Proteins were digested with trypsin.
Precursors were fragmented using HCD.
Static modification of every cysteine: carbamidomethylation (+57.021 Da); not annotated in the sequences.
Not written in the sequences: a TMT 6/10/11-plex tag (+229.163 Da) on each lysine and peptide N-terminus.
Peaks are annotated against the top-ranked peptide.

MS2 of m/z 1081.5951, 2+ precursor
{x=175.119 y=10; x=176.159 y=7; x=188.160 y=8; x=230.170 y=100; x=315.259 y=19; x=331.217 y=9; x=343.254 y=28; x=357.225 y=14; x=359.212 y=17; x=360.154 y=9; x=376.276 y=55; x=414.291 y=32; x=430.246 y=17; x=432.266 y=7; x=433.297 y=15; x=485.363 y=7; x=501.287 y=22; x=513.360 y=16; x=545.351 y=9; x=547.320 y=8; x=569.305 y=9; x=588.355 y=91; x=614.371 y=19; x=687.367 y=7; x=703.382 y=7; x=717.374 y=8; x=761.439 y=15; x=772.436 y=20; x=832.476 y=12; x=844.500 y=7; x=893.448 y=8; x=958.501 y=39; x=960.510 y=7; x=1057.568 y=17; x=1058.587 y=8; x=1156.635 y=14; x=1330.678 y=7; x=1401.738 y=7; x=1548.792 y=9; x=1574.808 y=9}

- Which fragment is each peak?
  175.12	y1 +R
547.32	y5
960.51	y9
1401.74	y13
1548.79	y14 +F
359.21	b1 +E
430.25	b2 +A
501.29	b3 +A
614.37	b4 +L
761.44	b5 +F
832.48	b6 +A
357.23	y3-H2O
331.22	a1
230.17	whole tag

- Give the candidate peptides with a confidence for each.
  EAALFALQENGLEATTVR, 90%

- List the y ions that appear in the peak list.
  y1, y5, y9, y13 and y14.

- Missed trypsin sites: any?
  No missed sites.

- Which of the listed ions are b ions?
  b1, b2, b3, b4, b5 and b6.